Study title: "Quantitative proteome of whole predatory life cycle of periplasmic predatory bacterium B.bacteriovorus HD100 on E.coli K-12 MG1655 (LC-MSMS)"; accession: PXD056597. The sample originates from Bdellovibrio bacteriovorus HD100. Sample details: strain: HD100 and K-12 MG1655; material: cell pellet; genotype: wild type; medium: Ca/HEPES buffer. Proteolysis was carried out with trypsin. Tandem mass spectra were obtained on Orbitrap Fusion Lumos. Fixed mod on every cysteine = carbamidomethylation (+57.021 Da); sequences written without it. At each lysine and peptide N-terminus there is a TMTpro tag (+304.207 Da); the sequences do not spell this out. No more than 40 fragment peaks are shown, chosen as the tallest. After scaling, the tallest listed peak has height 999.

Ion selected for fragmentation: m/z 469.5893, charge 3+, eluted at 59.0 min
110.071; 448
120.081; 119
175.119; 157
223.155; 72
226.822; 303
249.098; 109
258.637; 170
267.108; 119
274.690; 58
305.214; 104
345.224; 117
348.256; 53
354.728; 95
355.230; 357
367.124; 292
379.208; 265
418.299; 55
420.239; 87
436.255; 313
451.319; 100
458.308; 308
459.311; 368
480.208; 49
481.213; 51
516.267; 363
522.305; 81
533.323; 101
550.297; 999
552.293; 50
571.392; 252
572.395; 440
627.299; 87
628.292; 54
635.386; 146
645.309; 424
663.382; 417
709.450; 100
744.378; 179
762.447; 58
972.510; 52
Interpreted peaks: 110.071: imm H, 120.081: imm F, 175.119: y1, 249.098: internal EH-H2O, 258.637: y4 2+, 267.108: internal EH, 305.214: tag ion, 379.208: y3, 436.255: b1, 516.267: y4, 522.305: a2, 550.297: b2, 627.299: y5-H2O, 635.386: a3, 645.309: y5, 663.382: b3, 744.378: y6, 762.447: b4
Candidates, best first: {"MNLVEHGFR": "confident"}
Modifications: only the fixed ones | Molecular formula: C56[13C]7H100N16[15N]2O16S | Theoretical neutral mass: 1405.7461 Da | Share of listed intensity explained: 57% | Bonds covered: 7 of 8 | Source protein: UvrABC system protein B (uvrB, Q6MKS1) | Species: Bdellovibrio bacteriovorus | Order taken from the database: G7-F8